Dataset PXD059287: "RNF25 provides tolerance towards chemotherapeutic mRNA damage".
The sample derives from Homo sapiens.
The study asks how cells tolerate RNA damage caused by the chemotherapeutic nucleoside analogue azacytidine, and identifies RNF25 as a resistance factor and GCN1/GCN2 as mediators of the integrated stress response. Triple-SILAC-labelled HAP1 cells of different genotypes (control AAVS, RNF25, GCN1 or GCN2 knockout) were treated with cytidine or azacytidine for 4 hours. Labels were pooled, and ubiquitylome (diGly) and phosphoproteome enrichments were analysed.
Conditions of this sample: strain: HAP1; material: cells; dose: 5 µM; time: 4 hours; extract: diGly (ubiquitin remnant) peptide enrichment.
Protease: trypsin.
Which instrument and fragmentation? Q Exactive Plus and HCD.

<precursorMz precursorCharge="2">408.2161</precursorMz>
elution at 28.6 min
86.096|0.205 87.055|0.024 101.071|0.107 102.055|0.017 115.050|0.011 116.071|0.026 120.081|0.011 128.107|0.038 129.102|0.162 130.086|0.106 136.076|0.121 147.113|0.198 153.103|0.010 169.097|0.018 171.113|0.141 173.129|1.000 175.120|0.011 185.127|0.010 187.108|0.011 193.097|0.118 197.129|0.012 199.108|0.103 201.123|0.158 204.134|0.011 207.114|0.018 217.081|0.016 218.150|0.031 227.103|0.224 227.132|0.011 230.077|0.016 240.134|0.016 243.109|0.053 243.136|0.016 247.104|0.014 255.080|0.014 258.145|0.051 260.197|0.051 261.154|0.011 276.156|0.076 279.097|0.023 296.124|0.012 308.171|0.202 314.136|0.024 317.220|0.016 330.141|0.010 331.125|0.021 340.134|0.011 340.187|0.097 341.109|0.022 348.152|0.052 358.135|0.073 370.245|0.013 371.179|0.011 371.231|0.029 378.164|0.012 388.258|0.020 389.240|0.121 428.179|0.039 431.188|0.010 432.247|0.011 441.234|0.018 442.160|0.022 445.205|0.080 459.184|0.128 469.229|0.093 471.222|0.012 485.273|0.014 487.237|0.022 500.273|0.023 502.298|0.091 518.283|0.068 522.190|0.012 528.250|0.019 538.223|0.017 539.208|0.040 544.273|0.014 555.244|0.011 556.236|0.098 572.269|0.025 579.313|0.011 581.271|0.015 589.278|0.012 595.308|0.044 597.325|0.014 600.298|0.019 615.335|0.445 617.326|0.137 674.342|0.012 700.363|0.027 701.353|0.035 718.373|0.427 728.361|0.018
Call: TPDQLNK, probability 0.65; alternatively PTDQLNK, probability 0.15
Two adjacent residues could be the other way round.
Neutral mass: 814.418 Da
Peak identities (best match): {"86.096": "imm(L/I)", "87.055": "imm(N)", "101.071": "imm(Q)", "129.102": "y1-H2O", "130.086": "y1-NH3", "147.113": "y1", "171.113": "a2", "199.108": "b2", "261.154": "y2", "296.124": "b3-H2O", "314.136": "b3", "485.273": "y4-NH3", "502.298": "y4", "600.298": "y5-NH3", "617.326": "y5"}